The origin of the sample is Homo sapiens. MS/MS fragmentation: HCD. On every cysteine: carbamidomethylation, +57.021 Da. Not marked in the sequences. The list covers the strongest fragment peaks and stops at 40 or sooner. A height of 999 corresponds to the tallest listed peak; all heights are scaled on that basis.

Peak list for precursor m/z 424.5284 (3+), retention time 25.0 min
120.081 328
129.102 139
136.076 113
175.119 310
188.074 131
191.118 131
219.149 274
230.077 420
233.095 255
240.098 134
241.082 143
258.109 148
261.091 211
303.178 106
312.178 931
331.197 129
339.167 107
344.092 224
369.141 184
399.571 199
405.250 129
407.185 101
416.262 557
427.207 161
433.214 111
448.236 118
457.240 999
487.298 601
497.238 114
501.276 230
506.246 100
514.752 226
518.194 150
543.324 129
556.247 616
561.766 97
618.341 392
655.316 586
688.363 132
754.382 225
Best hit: MEEQVVEDHR, 99%
Modifications: none
Molecular formula: C51H82N16O20S
Calculated monoisotopic mass: 1270.5612 Da
Precursor mass error: +1.7 ppm
Matched intensity: 37%
From protein: Kinesin-like protein KIF2A (KIF2A, O00139)
Precursor neutral mass: 1270.563 Da
Order not fixed by the main ion series: M1-E2, E3-Q4
Fragment ions:
175.119  y1
233.095  a2
261.091  b2
312.178  y2
427.207  y3
433.214  y7-NH3^2+
497.238  y8-H2O^2+
506.246  y8^2+
518.194  b4
556.247  y4
561.766  y9-H2O^2+
655.316  y5
754.382  y6